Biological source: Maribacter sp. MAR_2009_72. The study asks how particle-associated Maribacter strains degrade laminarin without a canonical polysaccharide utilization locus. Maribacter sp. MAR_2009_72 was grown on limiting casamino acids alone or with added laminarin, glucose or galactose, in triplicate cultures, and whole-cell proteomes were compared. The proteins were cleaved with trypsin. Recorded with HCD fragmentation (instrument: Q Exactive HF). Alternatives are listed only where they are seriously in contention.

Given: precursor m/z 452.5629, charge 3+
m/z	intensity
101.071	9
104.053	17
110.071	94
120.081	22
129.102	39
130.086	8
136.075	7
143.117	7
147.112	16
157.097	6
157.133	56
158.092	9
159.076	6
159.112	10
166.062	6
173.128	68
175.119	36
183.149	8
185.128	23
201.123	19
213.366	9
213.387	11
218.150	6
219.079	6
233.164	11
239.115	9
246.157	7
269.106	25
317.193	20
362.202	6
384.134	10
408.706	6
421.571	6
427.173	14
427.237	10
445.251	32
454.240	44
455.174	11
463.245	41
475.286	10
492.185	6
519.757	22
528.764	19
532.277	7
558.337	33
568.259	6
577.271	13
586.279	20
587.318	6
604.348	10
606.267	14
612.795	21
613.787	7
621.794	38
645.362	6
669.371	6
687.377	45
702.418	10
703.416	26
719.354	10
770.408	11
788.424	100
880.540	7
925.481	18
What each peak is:
101.071	immonium Q
104.053	immonium M
110.071	immonium H
157.133	a2
158.092	y1-NH3
175.119	y1
185.128	b2
239.115	HT internal
246.157	y2
269.106	MH internal
317.193	y3
384.134	DMH internal
427.237	y4-H2O
445.251	y4
454.240	y8-H2O++
463.245	y8++
519.757	y9-H2O++
528.764	y9++
558.337	y5
568.259	b5
577.271	y10-H2O++
586.279	y10++
612.795	y11-H2O++
621.794	y11++
669.371	y6-H2O
687.377	y6
770.408	y7-H2O
788.424	y7
925.481	y8
Best hit: LADMHTEIQAAR
Confidence in the match: almost certain
Other possibilities: none found
Modifications: none
Bond coverage: 11 of 11
Precursor neutral mass: 1354.667 Da
Order taken from the database: none